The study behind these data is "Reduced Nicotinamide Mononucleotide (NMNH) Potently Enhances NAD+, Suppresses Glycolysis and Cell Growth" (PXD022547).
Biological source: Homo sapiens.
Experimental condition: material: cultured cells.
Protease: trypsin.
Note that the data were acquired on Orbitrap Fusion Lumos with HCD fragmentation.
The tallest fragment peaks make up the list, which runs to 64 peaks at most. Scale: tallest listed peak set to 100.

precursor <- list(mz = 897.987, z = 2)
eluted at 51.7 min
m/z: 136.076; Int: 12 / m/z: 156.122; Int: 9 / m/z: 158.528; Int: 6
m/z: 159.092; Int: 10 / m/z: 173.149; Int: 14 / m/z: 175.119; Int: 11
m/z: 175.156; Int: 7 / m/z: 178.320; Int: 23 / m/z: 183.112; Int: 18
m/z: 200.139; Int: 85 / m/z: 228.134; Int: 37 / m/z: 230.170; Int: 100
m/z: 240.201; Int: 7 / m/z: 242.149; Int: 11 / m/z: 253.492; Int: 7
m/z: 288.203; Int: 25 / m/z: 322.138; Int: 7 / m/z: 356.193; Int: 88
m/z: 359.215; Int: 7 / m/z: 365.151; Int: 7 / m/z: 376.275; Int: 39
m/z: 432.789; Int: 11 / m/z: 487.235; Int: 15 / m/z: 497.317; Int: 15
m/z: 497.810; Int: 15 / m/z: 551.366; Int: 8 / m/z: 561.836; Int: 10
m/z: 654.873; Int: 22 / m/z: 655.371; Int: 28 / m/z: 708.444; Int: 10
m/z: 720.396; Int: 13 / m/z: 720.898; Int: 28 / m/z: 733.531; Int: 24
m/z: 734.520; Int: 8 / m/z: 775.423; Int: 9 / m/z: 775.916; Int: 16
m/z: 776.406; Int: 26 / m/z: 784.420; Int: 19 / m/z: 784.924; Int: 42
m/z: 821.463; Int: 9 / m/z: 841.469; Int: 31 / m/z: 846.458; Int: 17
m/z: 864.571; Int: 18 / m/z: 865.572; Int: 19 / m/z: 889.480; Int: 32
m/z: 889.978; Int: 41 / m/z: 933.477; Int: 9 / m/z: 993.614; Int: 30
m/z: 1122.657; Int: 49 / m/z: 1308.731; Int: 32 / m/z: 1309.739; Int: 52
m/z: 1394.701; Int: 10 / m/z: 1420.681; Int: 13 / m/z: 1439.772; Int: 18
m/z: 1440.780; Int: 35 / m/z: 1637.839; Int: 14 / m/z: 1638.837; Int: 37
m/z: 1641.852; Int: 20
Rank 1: NLQMWEEMK(tmt)K(tmt) (0.99)
Mods: a TMT 6/10/11-plex tag on K9 and a TMT 6/10/11-plex tag on K10
Chemical formula: C74[13C]8H133N17[15N]2O21S2
Calculated mass: 1793.9574 Da
Cleavages seen: 8 of 9
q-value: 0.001
Protein match: Bifunctional glutamate/proline--tRNA ligase (EPRS1, P07814)
Species: Homo sapiens
Stretches of unproven order: N1-L2
Annotation:
159.092  imm(W)
200.139  a2
228.134  b2
230.170  tag ion
242.149  internal LQ
356.193  b3
376.275  y1
487.235  b4
561.836  y5^2+
654.873  y6^2+
655.371  y6^2+ iso1
720.396  y7^2+
733.531  y2
775.423  y8-H2O^2+
775.916  y8-NH3^2+
784.420  y8^2+
864.571  y3
865.572  y3 iso1
889.480  prec-NH3^2+
889.978  prec-NH3^2+ iso1
993.614  y4
1122.657  y5
1308.731  y6
1439.772  y7